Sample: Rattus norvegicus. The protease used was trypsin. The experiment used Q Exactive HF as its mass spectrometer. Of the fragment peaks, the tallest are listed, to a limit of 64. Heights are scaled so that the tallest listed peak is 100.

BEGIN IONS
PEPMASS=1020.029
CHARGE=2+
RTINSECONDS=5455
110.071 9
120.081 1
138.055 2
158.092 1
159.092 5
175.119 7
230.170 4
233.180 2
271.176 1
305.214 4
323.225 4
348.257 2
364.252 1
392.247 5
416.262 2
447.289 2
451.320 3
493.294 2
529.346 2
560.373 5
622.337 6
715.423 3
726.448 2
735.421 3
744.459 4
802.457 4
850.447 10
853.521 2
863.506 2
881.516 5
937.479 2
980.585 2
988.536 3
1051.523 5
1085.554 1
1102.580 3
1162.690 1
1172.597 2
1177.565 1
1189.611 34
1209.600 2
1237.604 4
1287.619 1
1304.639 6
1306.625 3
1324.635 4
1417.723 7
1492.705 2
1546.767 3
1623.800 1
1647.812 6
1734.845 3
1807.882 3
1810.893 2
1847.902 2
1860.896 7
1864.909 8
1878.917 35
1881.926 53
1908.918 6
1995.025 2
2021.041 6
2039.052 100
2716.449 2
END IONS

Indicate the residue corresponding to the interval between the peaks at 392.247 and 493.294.
The residue mass of threonine (T) is 101.048, which matches the gap of 101.047.

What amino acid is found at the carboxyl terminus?
Arginine, R.

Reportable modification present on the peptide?
Modified: yes (a TMTpro tag on the N-terminus).

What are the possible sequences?
1. (tmtpro)-STELDSNWSWLQLR	confident

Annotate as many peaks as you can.
parent at 2039.052; y9 at 1189.611; b5 at 850.447; y11 at 1417.723; y1 at 175.119; y10 at 1304.639; b3 at 622.337; y13 at 1647.812; b7 at 1051.523; imm W at 159.092; b1 at 392.247; b9 at 1324.635; b8 at 1237.604; intact tag at 305.214; y6 at 802.457; y12 at 1546.767; b9-H2O at 1306.625; b12-NH3 at 1734.845; y7 at 988.536; b4 at 735.421; y5 at 715.423; y8 at 1102.580; b10-H2O at 1492.705; b6 at 937.479; b2 at 493.294; y4 at 529.346; a8 at 1209.600; b13-NH3 at 1847.902; y3 at 416.262; y8-NH3 at 1085.554; y2-NH3 at 271.176; a1 at 364.252; y10-NH3 at 1287.619; b11 at 1623.800; y1-NH3 at 158.092

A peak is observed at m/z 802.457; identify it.
Assignment for m/z 802.457: y6, i.e. the last 6 residues (SWLQLR), charge 1+.

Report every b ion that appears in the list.
b1, b2, b3, b4, b5, b6, b7, b8, b9 and b11.

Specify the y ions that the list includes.
y1, y3, y4, y5, y6, y7, y8, y9, y10, y11, y12 and y13.